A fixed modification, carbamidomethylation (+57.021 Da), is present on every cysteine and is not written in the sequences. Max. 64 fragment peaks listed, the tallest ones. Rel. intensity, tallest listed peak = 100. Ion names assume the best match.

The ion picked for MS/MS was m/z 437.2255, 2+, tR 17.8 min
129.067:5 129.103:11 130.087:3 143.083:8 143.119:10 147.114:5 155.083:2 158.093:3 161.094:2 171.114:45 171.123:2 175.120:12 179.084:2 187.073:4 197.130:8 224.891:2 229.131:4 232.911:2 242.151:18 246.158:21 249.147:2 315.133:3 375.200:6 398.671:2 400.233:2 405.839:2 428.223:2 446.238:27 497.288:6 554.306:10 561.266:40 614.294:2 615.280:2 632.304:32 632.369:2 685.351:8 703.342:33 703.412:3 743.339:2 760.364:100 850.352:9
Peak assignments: int. GA (129.07), int. AA (143.08), a2 (143.12), y1-NH3 (158.09), b2 (171.11), y1 (175.12), int. AD (187.07), y2-NH3 (229.13), b3 (242.15), y2 (246.16), int. GAAD (315.13), y3 (375.20), p-H2O++ (428.22), y4 (446.24), y5 (561.27), y6-H2O (614.29), y6-NH3 (615.28), y6 (632.30), y7 (703.34), y8-NH3 (743.34), y8 (760.36)
Assignment: LGAADAEAR
Probability correct: 99%
Modifications: none | Matched intensity: 82% | Cleavages seen: 8 of 8 | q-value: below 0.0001 | Protein: DNA mismatch repair protein Msh2 (LOC113498334, A0A7E5W1F4) | Residues: 709-717 | Observed mass: 872.436 Da

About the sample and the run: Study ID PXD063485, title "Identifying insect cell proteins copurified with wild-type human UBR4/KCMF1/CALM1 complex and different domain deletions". In terms of species, the sample is from Trichoplusia ni. Experimental condition: strain: High Five cells; material: purified recombinant human UBR4/KCMF1/CALM1 complex with copurified insect proteins; extract: HisTrap affinity and size-exclusion purification. Enzymatic digestion was performed using trypsin. Acquisition details: instrument Orbitrap Exploris 480, fragmentation HCD.